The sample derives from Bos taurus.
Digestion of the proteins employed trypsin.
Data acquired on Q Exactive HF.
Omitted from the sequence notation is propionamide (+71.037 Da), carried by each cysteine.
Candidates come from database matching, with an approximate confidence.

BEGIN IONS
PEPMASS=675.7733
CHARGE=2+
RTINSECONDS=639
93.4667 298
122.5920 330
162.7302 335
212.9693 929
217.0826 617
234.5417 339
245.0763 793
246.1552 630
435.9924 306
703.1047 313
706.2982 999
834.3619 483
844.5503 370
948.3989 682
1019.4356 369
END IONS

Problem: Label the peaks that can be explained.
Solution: a2 217.0826, b2 245.0763, y2 246.1552, y6 706.2982, y7 834.3619, y8 948.3989, y9 1019.4356

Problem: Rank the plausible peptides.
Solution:
- DESANQEESDAR (99%)